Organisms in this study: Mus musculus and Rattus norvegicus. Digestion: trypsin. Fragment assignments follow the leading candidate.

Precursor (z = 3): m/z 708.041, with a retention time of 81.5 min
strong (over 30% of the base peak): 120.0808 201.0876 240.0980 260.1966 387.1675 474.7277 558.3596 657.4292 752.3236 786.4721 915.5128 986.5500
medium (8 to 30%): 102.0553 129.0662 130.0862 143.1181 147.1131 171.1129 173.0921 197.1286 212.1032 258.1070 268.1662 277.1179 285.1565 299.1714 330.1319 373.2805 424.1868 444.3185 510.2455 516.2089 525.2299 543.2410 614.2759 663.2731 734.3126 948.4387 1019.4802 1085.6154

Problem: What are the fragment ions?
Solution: 147.1131 (y1+ +K), 260.1966 (y2+ +L), 373.2805 (y3+ +I), 444.3185 (y4+ +A), 558.3596 (y5+ +N), 657.4292 (y6+ +V), 786.4721 (y7+ +E), 915.5128 (y8+ +E), 986.5500 (y9+ +A), 1085.6154 (y10+ +V), 258.1070 (b2+ +EQ), 752.3236 (b6+), 130.0862 (y1-NH3+), 240.0980 (b2-H2O+), 387.1675 (b3-H2O+), 516.2089 (b4-H2O+), 663.2731 (b5-H2O+), 734.3126 (b6-H2O+), 948.4387 (b8-H2O+), 1019.4802 (b9-H2O+), 102.0553 (a1+), 143.1181 (int. AV-CO), 171.1129 (int. AV), 173.0921 (int. TA), 201.0876 (int. AE), 277.1179 (int. FE), 285.1565 (int. VNA), 299.1714 (int. NAI), 330.1319 (int. AEE), 424.1868 (int. FEF), 120.0808 (imm F)

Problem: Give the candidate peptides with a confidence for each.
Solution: EQFEFALTAVAEEVNAILK, 99%

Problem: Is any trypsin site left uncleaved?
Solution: None present.